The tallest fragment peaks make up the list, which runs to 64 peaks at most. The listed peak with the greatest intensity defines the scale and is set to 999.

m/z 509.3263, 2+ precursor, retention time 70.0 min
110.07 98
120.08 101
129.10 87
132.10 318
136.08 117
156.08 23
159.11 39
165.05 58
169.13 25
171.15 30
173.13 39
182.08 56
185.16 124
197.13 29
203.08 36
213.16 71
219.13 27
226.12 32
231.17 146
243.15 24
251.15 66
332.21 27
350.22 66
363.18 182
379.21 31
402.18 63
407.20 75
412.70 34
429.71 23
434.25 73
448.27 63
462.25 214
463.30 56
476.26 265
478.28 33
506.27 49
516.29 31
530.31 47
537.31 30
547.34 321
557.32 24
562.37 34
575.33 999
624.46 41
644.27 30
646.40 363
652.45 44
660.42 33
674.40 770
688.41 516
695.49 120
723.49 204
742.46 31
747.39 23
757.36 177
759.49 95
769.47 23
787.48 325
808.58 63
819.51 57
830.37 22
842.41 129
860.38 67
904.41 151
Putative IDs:
1. VPQHLVLVL 0.99
Modifications: none
Monoisotopic mass: 1016.6383 Da
Error: -0.2 ppm
Intensity explained: 67%
Bond coverage: 6 of 8
Organism: Homo sapiens
Explained peaks:
- 132.10: y(1)
- 231.17: y(2)
- 197.13: b(2)
- 462.25: b(4)
- 575.33: b(5)
- 674.40: b(6)
- 787.48: b(7)
- 213.16: y(2)-H2O
- 557.32: b(5)-H2O
- 769.47: b(7)-H2O
- 169.13: a(2)
- 434.25: a(4)
- 547.34: a(5)
- 646.40: a(6)
- 759.49: a(7)
- 350.22: internal HLV
- 363.18: internal PQH
- 379.21: internal QHL
- 463.30: internal HLVL
- 476.26: internal PQHL
- 478.28: internal QHLV
- 688.41: internal PQHLVL
- 110.07: immonium H

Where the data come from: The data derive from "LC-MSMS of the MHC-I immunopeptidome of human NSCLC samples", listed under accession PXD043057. The sample comes from Homo sapiens. Recorded for this sample: material: lung tumor tissue; clinical group: non-small cell lung carcinoma; extract: MHC class I immunoprecipitation (W6/32), eluted peptides. Protease treatment was omitted before the peptides were measured. Measurements were performed with orbitrap as the instrument.